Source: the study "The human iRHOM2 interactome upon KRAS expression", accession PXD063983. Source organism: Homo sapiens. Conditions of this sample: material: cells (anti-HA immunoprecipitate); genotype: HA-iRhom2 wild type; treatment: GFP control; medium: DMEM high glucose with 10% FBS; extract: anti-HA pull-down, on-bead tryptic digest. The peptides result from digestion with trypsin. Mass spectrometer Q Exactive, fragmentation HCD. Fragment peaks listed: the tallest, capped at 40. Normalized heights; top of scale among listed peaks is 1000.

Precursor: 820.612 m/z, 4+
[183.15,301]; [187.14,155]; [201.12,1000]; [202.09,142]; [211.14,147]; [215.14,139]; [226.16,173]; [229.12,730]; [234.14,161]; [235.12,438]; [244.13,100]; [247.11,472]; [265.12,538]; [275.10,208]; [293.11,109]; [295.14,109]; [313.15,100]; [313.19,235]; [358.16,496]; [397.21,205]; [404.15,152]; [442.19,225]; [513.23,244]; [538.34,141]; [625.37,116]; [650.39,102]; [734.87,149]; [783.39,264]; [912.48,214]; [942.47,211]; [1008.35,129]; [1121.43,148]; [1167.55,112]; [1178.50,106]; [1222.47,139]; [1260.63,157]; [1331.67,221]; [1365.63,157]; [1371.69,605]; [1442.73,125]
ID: EYEATLEEC[Carbamidomethyl]C[Carbamidomethyl]AKDDPHAC[Carbamidomethyl]YSTVFDKLK
How sure: probable
Modifications: carbamidomethylation on C9, carbamidomethylation on C10 and carbamidomethylation on C18; Share of listed intensity explained: 22%; Backbone bonds with an ion: 7 of 26; Species: Bos taurus; Measured neutral mass: 3278.419 Da; Order not fixed by the main ion series: E1-Y2, E3-D14, C18-Y19, S20-V22, F23-K27
Fragment matches: 265.12 is a2, 783.39 is y13++, 313.19 is y8+++, 1331.67 is y11, 275.10 is b2-H2O, 1260.63 is y10, 404.15 is b3-H2O, 734.87 is y12++, 293.11 is b2, 650.39 is y5